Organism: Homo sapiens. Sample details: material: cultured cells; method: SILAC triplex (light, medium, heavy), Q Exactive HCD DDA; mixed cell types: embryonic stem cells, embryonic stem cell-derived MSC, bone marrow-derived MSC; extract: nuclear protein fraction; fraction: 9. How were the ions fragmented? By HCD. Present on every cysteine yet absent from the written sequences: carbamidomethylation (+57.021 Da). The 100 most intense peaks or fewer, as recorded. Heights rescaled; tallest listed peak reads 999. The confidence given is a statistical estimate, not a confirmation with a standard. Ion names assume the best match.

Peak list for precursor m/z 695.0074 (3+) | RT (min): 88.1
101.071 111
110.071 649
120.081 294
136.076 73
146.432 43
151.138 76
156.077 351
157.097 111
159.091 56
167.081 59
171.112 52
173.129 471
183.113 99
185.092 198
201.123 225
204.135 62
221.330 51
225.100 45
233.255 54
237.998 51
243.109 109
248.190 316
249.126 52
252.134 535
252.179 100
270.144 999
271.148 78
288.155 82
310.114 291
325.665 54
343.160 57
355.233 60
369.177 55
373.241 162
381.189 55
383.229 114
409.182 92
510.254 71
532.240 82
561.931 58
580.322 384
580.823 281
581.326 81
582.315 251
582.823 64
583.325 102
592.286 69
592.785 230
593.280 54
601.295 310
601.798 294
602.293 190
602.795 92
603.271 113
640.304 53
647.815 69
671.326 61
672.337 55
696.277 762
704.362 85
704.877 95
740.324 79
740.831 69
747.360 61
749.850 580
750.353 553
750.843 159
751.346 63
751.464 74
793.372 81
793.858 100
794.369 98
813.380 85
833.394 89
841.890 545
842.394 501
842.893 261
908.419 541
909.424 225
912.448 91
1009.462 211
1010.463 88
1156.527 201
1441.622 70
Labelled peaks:
110.071: Imm-H
120.081: Imm-F
156.077: y1
157.097: internal PS-28
167.081: internal PS-18
173.129: a2
183.113: b2-18
185.092: internal PS
201.123: b2
225.100: y2-18
243.109: y2
270.144: b3-18
271.148: b3-18+i
288.155: b3
343.160: internal PSSA
369.177: internal PSPS
381.189: internal AHAT
383.229: b4-18
532.240: y5
603.271: y6
740.324: y7
749.850: y15^2
750.353: y15^2+i
793.372: y16^2
841.890: y17^2
842.394: y17^2+i
842.893: y17^2+2i
908.419: y9
909.424: y9+i
1009.462: y10
1010.463: y10+i
1156.527: y11
Ranking:
1. VTSIPSPSSAFTPAHATTSSH, 99%
Modifications: none | Molecular formula: C90H139N25O32 | Calculated monoisotopic mass: 2082.0018 Da | Share of listed intensity explained: 54% | Organism: Homo sapiens | Order taken from the database: V1-T2, P7-A10, P13-A14, T17-S19